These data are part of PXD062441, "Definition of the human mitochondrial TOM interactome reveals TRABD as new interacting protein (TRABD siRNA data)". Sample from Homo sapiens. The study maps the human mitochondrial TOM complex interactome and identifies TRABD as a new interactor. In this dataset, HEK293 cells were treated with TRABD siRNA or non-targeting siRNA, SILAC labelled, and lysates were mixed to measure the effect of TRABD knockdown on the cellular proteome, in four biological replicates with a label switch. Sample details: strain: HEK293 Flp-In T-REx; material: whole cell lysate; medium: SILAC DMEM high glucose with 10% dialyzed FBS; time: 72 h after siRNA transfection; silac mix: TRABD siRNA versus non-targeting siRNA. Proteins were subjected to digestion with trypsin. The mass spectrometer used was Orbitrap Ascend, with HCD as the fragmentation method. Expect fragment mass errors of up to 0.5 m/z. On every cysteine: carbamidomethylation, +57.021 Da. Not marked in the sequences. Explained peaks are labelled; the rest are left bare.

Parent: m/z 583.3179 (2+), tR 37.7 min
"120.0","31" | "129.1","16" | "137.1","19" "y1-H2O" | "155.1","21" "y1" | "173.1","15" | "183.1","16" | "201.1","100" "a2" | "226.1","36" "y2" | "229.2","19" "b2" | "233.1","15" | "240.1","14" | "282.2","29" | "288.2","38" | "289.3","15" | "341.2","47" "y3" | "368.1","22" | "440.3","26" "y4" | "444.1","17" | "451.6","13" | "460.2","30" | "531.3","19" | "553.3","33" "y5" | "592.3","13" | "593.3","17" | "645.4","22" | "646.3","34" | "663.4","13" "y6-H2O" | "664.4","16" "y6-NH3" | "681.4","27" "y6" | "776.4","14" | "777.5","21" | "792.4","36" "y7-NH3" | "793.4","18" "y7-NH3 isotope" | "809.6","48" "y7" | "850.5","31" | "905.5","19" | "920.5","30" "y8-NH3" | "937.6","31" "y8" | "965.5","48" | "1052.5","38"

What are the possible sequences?
1. DLQQQLVDAK[Label:13C(6)15N(2)] | 99%

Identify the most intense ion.
Peak m/z 201.1 -> a2: the first 2 residues (DL), charge 1+, minus CO.